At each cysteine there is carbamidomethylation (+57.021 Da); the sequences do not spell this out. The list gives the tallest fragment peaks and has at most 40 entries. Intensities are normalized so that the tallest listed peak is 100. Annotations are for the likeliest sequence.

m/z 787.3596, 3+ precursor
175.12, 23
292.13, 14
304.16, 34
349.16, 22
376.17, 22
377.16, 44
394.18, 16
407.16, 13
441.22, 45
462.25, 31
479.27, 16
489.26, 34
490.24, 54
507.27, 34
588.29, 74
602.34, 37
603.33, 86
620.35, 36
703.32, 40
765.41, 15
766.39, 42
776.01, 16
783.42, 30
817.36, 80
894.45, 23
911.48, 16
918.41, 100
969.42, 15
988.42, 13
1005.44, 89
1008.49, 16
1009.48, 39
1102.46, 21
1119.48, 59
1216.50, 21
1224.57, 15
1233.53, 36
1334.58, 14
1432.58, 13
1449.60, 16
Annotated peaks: 175.12 = y1 +R, 304.16 = y2 +E, 441.22 = y3 +H, 588.29 = y4 +F, 703.32 = y5 +D, 817.36 = y6 +N, 918.41 = y7 +T, 1005.44 = y8 +S, 1119.48 = y9 +N, 1233.53 = y10 +N, 1334.58 = y11 +T, 1449.60 = y12 +D, 394.18 = b4, 507.27 = b5 +I, 620.35 = b6 +I, 783.42 = b7 +Y, 911.48 = b8 +Q, 988.42 = y8-NH3, 1102.46 = y9-NH3, 1216.50 = y10-NH3, 1432.58 = y12-NH3, 376.17 = b4-H2O, 377.16 = b4-NH3, 489.26 = b5-H2O, 490.24 = b5-NH3, 602.34 = b6-H2O, 603.33 = b6-NH3, 765.41 = b7-H2O, 766.39 = b7-NH3, 894.45 = b8-NH3, 1008.49 = b9-H2O, 1009.48 = b9-NH3, 1224.57 = b11-NH3, 479.27 = a5, 292.13 = int(YQ), 407.16 = int(YQD)
Shortlist:
- QGAHIIYQDTNNSTNDFHER	99%
Chemical formula: C99H146N32O36
Calculated mass: 2359.0577 Da
Matched intensity: 94%
Bond coverage: 16 of 19
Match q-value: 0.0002
Measured neutral mass: 2359.057 Da
Order taken from the database: Q1-H4

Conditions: The sample is from Segatella baroniae B14. Sample details: strain: B14; material: cells; medium: M2-B. Protease used: trypsin. Instrument used: Q Exactive HF. Fragmentation used: HCD.